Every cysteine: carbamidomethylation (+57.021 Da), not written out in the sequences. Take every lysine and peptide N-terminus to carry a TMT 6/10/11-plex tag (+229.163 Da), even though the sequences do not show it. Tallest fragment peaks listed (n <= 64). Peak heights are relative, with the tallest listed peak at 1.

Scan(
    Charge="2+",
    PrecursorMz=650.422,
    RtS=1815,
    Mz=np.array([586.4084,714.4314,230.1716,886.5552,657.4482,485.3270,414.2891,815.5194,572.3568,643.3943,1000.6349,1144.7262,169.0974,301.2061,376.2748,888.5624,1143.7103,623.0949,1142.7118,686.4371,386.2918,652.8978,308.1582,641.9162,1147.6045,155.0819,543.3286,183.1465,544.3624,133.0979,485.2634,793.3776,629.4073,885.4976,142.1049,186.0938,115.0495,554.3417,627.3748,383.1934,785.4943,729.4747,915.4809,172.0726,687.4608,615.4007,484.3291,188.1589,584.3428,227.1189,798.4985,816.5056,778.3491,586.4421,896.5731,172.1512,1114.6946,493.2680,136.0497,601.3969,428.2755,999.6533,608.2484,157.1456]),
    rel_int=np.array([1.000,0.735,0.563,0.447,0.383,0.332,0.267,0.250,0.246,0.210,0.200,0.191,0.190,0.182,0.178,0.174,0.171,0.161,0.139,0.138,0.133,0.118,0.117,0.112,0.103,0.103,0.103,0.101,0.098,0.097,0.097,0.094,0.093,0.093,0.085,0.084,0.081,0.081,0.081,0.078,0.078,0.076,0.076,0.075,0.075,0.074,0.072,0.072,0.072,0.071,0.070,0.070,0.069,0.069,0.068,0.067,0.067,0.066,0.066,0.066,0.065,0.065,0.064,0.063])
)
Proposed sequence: AIASAAPLK
Probability: 99%
Modifications: only the fixed ones; Molecular formula: C54[13C]8H108N12[15N]2O15; Calculated monoisotopic mass: 1298.8328 Da; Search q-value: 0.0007; Stretches of unproven order: P7-L8
Matched peaks: int(AP) at 169.10, tag ion at 230.17, b1+ at 301.21, y1+ at 376.27, a2+ at 386.29, b2+ at 414.29, b3+ at 485.33, a4+ at 544.36, b4-H2O+ at 554.34, b4+ at 572.36, y3+ at 586.41, a5+ at 615.40, parent-NH3++ at 641.92, b5+ at 643.39, y4+ at 657.45, a6+ at 686.44, b6+ at 714.43, y6-NH3+ at 798.50, y6+ at 815.52, y7+ at 886.56

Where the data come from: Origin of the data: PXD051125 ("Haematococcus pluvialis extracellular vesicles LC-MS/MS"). Experimental condition: organism: Haematococcus pluvialis; material: extracellular vesicles from culture medium; treatment: high light (350 µmol/m2/s) and sodium acetate (45 mM) stress; extract: exosome protein extraction kit, tryptic peptides; method: TMT labelling, HPLC fractionation, LC-MS/MS. Proteolysis: trypsin.